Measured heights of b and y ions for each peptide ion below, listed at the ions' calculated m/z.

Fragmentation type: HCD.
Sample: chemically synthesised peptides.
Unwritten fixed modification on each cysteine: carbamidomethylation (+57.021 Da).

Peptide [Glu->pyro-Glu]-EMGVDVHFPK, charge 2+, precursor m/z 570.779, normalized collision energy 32
147.113 <100> = y1
243.080 <11> = b2
244.166 <84> = y2
371.698 <19> = y6²⁺
391.234 <43> = y3
399.170 <19> = b4
449.743 <43> = y8²⁺
514.197 <26> = b5
528.293 <23> = y4
627.361 <22> = y5
742.388 <65> = y6
750.324 <31> = b7
897.392 <12> = b8
898.478 <26> = y8

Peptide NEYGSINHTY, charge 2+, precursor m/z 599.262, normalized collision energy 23
182.081 <3> = y1
244.093 <68> = b2
283.129 <3> = y2
407.156 <26> = b3
420.188 <5> = y3
464.178 <4> = b4
477.719 <10> = y8²⁺
508.725 <4> = b9²⁺
534.231 <13> = y4
542.241 <3> = y9²⁺
551.210 <2> = b5
647.315 <10> = y5
734.347 <13> = y6
778.337 <1> = b7
791.368 <68> = y7
915.396 <2> = b8
954.432 <100> = y8
1083.474 <2> = y9

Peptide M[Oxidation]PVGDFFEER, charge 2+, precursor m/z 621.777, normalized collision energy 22
175.119 <12> = y1
245.095 <42> = b2
304.162 <33> = y2
344.164 <65> = b3
364.174 <5> = y5²⁺
401.185 <5> = b4
433.204 <20> = y3
499.733 <11> = y8²⁺
516.212 <7> = b5
548.259 <32> = y9²⁺
580.273 <33> = y4
663.281 <4> = b6
727.341 <37> = y5
842.368 <14> = y6
899.389 <100> = y7
939.392 <11> = b8
998.458 <43> = y8
1095.510 <17> = y9

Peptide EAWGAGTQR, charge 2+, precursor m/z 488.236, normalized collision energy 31
175.119 <11> = y1
201.087 <5> = b2
303.178 <4> = y2
388.196 <5> = y7²⁺
404.225 <5> = y3
444.188 <2> = b4
461.247 <47> = y4
532.284 <30> = y5
589.305 <100> = y6
775.385 <30> = y7
846.422 <2> = y8